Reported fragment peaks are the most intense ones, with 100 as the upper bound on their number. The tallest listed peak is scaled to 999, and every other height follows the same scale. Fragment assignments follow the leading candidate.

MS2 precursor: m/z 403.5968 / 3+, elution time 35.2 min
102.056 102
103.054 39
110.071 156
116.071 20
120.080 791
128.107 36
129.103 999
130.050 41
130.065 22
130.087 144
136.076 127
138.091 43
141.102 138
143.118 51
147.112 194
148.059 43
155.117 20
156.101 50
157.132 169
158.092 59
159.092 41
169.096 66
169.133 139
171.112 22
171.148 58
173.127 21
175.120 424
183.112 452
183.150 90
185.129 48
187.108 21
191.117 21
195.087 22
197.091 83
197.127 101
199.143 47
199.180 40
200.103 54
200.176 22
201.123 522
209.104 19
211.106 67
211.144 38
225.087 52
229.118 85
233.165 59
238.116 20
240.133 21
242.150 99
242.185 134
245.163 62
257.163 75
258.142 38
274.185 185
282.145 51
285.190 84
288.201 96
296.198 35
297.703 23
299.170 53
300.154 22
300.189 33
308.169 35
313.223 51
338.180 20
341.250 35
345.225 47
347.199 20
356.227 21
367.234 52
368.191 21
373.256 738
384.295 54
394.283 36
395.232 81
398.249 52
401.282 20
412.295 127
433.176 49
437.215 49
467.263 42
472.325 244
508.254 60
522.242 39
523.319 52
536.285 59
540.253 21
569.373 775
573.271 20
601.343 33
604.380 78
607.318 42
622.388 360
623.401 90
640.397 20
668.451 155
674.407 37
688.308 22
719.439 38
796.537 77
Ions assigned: y1+ = 175.12, y2+ = 274.19, y3+ = 373.26, y4+ = 472.33, y5+ = 569.37, y5++ = 285.19, y6+ = 668.45, y7+ = 796.54, b2+ = 229.12, b3+ = 300.15, b6+ = 640.40, y1-NH3+ = 158.09, y2-NH3+ = 257.16, y3-NH3+ = 356.23, b2-H2O+ = 211.11, b3-H2O+ = 282.15, b4-H2O+ = 395.23, b5-H2O+ = 523.32, b6-H2O+ = 622.39, b7-H2O+ = 719.44, a1+ = 102.06, a2+ = 201.12, internal-VPV = 296.20, internal-ALK = 313.22
ID: EVALKVPVVVR (99%)
Modified residues: none; Chemical formula: C56H101N15O14; Intensity explained: 41%; Backbone bonds with an ion: 9 of 10; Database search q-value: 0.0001; Observed mass: 1207.769 Da; Residues the ladder does not order: E1-V2

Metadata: This sample is of Arabidopsis thaliana origin. The sample: strain: Col-0; material: seedling nuclei; time: 15-day-old seedlings; medium: MS medium with 1% sucrose; extract: nuclear protein extract. The protease here was trypsin. Data acquired on Q Exactive Plus.